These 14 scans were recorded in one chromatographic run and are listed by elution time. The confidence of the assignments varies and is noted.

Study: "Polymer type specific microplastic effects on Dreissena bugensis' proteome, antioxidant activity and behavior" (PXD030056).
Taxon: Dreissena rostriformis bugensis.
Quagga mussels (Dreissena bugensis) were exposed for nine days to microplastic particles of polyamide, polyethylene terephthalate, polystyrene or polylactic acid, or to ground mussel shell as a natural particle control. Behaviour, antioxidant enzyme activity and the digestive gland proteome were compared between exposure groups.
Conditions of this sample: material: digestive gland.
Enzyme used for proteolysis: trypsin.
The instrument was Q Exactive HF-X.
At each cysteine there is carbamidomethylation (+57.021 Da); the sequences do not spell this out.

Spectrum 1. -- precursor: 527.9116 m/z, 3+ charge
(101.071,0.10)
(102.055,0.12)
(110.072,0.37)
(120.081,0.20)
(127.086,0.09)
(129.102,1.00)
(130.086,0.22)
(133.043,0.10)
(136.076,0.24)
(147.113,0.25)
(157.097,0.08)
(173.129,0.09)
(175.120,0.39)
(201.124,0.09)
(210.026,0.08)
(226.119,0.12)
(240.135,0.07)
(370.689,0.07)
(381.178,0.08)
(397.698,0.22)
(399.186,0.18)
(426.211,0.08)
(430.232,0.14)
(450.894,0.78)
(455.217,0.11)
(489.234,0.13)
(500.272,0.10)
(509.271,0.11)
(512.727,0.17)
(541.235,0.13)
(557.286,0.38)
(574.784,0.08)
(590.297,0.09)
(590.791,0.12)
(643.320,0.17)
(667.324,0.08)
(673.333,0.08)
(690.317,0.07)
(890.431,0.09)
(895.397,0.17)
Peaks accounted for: y1 = 175.12; b7^2 = 397.70; y12^3 = 450.89; b8^2 = 455.22; y13^3 = 489.23; y4 = 500.27; b9^2 = 512.73; b10^2 = 541.24; y5 = 557.29; y10-NH3^2 = 590.30; y12-NH3^2 = 667.32
Hits:
1. DDGPPRRDDGPPMR as its M+1 isotope: medium, 70%
2. none of these: very low, 30%

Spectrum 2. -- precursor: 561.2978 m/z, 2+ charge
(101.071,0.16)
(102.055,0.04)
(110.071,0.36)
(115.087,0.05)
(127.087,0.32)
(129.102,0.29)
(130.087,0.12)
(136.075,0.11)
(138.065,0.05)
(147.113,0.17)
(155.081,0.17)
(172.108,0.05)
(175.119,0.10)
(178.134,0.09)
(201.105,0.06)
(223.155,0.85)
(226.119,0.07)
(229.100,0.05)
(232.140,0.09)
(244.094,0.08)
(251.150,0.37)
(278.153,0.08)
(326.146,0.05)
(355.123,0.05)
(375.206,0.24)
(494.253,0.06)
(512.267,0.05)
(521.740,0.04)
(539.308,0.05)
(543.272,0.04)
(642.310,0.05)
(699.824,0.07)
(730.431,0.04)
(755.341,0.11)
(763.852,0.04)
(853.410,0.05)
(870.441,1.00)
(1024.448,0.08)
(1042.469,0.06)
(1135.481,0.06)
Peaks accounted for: imm(E) = 102.06; imm(H) = 110.07; y1 = 175.12; a2 = 223.16; y2 = 232.14; b2 = 251.15; PNN internal = 326.15; y6-NH3 = 642.31; y8-NH3 = 853.41; y8 = 870.44
Hits:
1. HIPNNIAEGR as its M+1 isotope: low, 50%
2. none of these: low, 50%

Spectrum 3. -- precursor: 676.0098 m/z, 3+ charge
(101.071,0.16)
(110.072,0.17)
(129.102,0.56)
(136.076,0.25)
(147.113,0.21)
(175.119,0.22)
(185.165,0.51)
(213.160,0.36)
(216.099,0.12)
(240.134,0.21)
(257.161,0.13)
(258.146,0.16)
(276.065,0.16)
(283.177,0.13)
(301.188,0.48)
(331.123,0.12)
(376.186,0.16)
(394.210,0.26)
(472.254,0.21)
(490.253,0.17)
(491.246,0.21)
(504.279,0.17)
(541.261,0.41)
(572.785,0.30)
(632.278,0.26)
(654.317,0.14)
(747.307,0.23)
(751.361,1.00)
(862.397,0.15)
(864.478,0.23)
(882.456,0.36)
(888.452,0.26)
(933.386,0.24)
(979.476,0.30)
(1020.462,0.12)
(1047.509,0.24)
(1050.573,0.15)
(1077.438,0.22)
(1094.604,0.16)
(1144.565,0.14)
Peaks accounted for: imm(Q) = 101.07; y1-H2O = 129.10; imm(Y) = 136.08; y1 = 147.11; a2 = 185.17; b2 = 213.16; y2-H2O = 257.16; y2-NH3 = 258.15; y6^2 = 376.19; PPAQ internal = 394.21; b9^2 = 490.25; y4 = 491.25; PKDEA internal = 541.26; y10^2 = 572.79; y6 = 751.36; y7-NH3 = 862.40; b8 = 882.46; y9 = 1047.51; y10 = 1144.57
Hits:
1. IVEPKDEAPPAQPYSEQK: fairly high, 90%
Mass error: +1.0 ppm
Matched intensity: 57%
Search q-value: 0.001
From protein: 40S ribosomal protein S3 (DPMN_117223, A0A9D4KPG3)
Order not shown by the fragments: I1-V2, E3-A8, P10-Q12, P13-Y14, S15-Q17

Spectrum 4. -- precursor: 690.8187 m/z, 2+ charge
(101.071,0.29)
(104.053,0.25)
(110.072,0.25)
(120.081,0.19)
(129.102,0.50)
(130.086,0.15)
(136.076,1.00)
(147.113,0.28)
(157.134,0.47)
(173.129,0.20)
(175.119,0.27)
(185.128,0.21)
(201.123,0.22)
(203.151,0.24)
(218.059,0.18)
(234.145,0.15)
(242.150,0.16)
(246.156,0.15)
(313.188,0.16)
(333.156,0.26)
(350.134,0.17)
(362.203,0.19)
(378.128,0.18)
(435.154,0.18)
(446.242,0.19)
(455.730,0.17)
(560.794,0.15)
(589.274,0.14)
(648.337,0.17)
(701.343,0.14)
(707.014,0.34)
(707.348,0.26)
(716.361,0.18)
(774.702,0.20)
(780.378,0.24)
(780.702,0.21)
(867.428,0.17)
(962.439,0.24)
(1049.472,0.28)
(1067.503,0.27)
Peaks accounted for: imm(Q) = 101.07; imm(M) = 104.05; y1-H2O = 129.10; y1-NH3 = 130.09; y1 = 147.11; a2 = 173.13; b2 = 201.12; y3 = 362.20; y6-H2O = 701.34; y9 = 962.44; y10 = 1049.47
Hits:
1. LSMSGADEVESQK: fairly high, 90%
Mass error: -0.7 ppm
Matched intensity: 28%
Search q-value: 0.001
From protein: N-acetyl-D-glucosamine kinase (DPMN_166850, A0A9D4F3B6)
Order not shown by the fragments: L1-S2, G5-E10, S11-Q12

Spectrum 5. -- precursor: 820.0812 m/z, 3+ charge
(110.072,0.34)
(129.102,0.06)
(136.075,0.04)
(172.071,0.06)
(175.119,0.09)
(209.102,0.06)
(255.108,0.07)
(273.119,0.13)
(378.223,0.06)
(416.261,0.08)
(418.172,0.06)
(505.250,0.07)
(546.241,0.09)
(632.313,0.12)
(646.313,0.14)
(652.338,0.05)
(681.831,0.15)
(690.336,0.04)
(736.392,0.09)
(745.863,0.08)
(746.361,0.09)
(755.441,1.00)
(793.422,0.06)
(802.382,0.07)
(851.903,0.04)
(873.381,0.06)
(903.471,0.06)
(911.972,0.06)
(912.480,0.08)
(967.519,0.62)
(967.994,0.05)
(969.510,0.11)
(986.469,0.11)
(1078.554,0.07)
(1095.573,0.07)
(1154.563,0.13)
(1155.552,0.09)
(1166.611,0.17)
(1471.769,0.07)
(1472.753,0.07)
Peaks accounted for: imm(H) = 110.07; imm(Y) = 136.08; b2 = 172.07; y1 = 175.12; AH internal = 209.10; b3-H2O = 255.11; b3 = 273.12; y6^2 = 378.22; y3 = 416.26; b4-H2O = 418.17; PAHAQ internal = 505.25; b12^2 = 646.31; y11^2 = 652.34; b13^2 = 681.83; y13^2 = 736.39; b14^2 = 745.86; b14^2 isotope = 746.36; y6 = 755.44; b16^2 = 851.90; b8 = 873.38; y16-NH3^2 = 903.47; y16^2 = 911.97; y16^2 isotope = 912.48; y8 = 967.52; b9 = 986.47; y9-NH3 = 1078.55; y9 = 1095.57; b11 = 1154.56; y10 = 1166.61; y13 = 1471.77
Hits:
1. GNTYAQHTLPAHAQPDPIEIQR as its M+1 isotope: high, 99%
Matched intensity: 85%
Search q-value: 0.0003
From protein: Uncharacterized protein (DPMN_128434, A0A9D4IJY3)
Order not shown by the fragments: G1-N2, Y4-Q6, H7-T8, P10-A11, P15-D16, P17-E19, I20-Q21

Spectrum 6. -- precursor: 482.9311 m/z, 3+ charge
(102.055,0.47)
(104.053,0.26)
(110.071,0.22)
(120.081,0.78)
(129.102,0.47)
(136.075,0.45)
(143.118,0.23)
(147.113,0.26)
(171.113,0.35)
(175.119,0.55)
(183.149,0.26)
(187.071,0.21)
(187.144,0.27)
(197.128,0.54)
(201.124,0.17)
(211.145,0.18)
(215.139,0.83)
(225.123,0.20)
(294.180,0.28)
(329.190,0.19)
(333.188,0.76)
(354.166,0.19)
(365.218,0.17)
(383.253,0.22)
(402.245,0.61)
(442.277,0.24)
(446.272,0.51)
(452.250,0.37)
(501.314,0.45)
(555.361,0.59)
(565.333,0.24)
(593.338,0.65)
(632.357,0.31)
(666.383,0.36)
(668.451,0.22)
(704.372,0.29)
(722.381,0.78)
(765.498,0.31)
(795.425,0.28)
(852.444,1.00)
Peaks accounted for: imm(E) = 102.06; imm(M) = 104.05; y1 = 175.12; y3 = 402.25; y4 = 501.31; y5 = 632.36
Hits:
1. KSIIDEQMVLNR as its M+1 isotope: fairly high, 90%
Matched intensity: 17%
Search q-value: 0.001
From protein: Very long-chain specific acyl-CoA dehydrogenase, mitochondrial (DPMN_134147, A0A9D4FVQ1)
Order not shown by the fragments: K1-Q7, L10-N11

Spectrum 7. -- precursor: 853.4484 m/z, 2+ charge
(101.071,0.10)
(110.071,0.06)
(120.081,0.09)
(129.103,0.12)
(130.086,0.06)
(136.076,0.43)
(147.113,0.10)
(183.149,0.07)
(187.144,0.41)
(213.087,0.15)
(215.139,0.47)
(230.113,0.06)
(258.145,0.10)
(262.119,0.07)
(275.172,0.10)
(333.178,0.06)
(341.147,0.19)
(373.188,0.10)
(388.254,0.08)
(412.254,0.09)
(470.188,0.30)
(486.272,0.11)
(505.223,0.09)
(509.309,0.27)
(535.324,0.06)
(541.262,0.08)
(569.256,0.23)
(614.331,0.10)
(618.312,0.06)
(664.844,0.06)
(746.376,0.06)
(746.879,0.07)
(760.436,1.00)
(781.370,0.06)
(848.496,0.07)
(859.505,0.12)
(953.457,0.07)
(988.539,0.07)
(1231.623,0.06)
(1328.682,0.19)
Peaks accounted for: none
Hits: no peptide assigned

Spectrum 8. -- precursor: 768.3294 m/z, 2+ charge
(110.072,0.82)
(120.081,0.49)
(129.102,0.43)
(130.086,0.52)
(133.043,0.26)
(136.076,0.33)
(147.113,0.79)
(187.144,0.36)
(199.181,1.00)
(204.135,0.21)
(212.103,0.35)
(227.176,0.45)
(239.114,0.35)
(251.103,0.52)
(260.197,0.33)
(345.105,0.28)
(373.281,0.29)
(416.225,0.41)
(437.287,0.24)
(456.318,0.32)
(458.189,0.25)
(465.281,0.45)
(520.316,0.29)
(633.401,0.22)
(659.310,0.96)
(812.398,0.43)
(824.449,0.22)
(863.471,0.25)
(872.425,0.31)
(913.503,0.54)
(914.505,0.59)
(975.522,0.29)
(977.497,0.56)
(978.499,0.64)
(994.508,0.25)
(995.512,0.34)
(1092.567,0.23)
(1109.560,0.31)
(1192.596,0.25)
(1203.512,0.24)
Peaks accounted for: imm(F) = 120.08; y1-H2O = 129.10; y1-NH3 = 130.09; imm(C(cam)) = 133.04; imm(Y) = 136.08; y1 = 147.11; y2 = 204.14; a2 = 251.10; y7 = 812.40
Hits:
1. DYCDGISTCFLGK: medium, 75%
2. none of these: very low, 25%

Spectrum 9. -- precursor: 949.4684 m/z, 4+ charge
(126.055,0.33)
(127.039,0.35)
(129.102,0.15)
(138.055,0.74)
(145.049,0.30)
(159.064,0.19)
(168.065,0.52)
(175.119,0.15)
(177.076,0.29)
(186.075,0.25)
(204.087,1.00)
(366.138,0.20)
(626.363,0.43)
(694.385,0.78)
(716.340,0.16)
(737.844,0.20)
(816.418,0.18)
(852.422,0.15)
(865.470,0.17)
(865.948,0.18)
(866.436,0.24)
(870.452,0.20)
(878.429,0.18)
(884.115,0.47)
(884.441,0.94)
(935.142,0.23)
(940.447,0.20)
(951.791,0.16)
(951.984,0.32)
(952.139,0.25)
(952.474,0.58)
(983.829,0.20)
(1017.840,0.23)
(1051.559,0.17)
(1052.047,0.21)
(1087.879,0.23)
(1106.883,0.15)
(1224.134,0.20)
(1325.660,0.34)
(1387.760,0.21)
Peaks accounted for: y1 = 175.12; y12^2 = 626.36; y16^2 = 870.45; y17^2 = 951.98; y26^3 = 983.83; y19^2 = 1051.56; y29^3 = 1087.88; y30^3 = 1106.88
Hits:
1. ESTGTGPNTFNENETIAKYEIMDGAPVRGESIPIR as its M+1 isotope: low, 50%
2. none of these: low, 50%

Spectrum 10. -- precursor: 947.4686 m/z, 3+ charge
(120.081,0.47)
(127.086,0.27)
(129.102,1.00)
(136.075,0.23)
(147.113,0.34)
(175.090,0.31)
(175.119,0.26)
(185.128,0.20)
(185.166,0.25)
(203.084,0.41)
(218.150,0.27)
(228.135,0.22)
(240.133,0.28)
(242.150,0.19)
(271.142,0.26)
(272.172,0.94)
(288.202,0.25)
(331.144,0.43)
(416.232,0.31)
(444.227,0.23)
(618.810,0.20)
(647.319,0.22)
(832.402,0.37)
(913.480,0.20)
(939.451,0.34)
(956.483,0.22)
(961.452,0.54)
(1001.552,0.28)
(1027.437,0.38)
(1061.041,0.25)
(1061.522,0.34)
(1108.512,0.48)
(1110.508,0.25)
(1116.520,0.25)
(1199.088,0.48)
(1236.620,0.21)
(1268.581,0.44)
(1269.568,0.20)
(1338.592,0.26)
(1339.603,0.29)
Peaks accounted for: imm(F) = 120.08; y1-H2O = 129.10; y1 = 147.11; a2 = 175.09; b2 = 203.08; y2 = 218.15; AGI internal = 242.15; b4 = 331.14; a5 = 416.23; b5 = 444.23; y11^2 = 618.81; y8 = 832.40; y9 = 961.45; y20^2 = 1061.04; y10 = 1108.51; y22^2 = 1199.09; y11 = 1236.62
Hits:
1. AMAGIFEGGKPVAS[Formyl]M[Oxidation]LKFEGEDELAAK: very low, 30%
2. none of these: medium, 70%

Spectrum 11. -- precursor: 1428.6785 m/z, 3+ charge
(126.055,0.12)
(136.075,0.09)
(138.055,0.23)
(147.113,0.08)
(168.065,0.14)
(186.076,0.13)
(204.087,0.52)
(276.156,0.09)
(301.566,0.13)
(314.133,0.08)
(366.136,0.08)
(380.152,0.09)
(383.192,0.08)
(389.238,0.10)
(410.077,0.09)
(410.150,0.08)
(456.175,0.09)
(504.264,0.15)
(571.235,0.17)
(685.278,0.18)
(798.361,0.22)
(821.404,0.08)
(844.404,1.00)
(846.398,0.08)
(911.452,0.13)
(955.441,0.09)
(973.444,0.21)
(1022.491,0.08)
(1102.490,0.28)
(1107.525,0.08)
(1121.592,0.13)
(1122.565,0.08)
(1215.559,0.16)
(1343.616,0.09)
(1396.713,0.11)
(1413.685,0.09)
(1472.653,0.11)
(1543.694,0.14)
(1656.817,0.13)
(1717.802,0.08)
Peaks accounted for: imm(Y) = 136.08; y1 = 147.11; y2 = 276.16; PES internal = 314.13; PGID internal = 383.19; y3 = 389.24; PNED internal = 456.18; y4 = 504.26; PESEQ internal = 571.24; PESEQN internal = 685.28; y7 = 844.40; y8-H2O = 955.44; y8 = 973.44; y9 = 1102.49; b11 = 1121.59; b13 = 1413.69
Hits:
1. LPGIDLNSPDVYETSDLPESEQNIPTVEQEEPNEDIEK as its M+1 isotope: low, 50%
2. LPGIDLNSPDVYETSDLPESEQN[Deamidated]IPTVEQEEPNEDIEK: very low, 5%
3. none of these: low, 45%
Either deamidation, or the instrument picked a heavier isotope.

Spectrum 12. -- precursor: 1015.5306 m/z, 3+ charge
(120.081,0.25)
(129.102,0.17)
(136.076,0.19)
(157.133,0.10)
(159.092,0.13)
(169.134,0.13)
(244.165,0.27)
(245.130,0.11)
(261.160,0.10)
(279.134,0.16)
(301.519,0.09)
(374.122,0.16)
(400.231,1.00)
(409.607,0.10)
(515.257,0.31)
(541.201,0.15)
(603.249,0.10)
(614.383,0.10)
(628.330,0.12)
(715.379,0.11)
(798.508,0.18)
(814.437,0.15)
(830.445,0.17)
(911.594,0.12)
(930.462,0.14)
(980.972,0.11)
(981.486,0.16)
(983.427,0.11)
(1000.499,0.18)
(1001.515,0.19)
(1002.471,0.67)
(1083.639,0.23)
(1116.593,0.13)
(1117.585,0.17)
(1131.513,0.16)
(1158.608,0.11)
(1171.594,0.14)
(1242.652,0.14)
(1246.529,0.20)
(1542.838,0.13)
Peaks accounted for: imm(F) = 120.08; PF internal = 245.13; FI internal = 261.16; y4 = 400.23; y5 = 515.26; b6 = 614.38; b8 = 798.51; b9 = 911.59; y18^2 = 980.97; y10 = 1002.47; b11 = 1083.64; y11 = 1131.51; y12 = 1246.53
Hits:
1. KLSTAIALIGDPPFIFLDEPTTGMDPGAR as its M+1 isotope: fairly high, 90%
Matched intensity: 48%
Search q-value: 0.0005
From protein: ABC transporter domain-containing protein (DPMN_120405, A0A9D4GN83)
Order not shown by the fragments: K1-I6, A7-L8, G10-D11, P12-L17, P20-M24, P26-R29

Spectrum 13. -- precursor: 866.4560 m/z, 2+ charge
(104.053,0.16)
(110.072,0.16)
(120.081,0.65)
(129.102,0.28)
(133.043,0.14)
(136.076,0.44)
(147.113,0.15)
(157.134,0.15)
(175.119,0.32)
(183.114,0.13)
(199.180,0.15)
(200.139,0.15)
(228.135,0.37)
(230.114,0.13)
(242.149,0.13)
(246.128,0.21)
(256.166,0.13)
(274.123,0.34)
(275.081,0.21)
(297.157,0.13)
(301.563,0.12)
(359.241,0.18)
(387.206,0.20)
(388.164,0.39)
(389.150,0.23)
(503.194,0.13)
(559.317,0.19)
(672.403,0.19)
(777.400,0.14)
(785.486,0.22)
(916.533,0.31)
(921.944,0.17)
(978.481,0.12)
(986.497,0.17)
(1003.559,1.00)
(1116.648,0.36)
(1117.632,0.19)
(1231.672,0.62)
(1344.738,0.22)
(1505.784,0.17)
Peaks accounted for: none
Hits: no peptide assigned

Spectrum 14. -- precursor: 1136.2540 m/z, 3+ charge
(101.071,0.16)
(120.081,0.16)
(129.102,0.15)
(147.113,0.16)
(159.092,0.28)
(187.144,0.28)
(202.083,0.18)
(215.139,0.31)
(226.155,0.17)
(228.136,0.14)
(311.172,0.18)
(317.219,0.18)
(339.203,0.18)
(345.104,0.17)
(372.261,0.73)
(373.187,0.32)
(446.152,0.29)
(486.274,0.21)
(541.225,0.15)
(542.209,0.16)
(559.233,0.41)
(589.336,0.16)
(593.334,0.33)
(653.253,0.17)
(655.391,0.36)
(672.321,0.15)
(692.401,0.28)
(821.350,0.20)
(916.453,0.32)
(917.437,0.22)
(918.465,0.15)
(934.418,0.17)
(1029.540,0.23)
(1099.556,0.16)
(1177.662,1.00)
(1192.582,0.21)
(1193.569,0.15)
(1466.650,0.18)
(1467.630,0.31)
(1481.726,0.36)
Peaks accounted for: imm(Q) = 101.07; y1-H2O = 129.10; y1 = 147.11; a2 = 187.14; b2 = 215.14; DND internal = 345.10; y3 = 372.26; TDND internal = 446.15; b5-H2O = 541.23; b5-NH3 = 542.21; b5 = 559.23; b6 = 672.32; y8 = 916.45; y9 = 1029.54; b10 = 1099.56; y13 = 1481.73
Hits:
1. ITDNDIQSLVLEIVGTNVSTTYITCPADPKK as its M+1 isotope: fairly high, 85%
2. none of these: very low, 15%
Matched intensity: 42%
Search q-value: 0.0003
From protein: CFA20 domain-containing protein (DPMN_169936, A0A9D4DYL4)
Order not shown by the fragments: I1-T2, D3-D5, Q7-V10, L11-V18, S19-Y22, T24-D28, P29-K30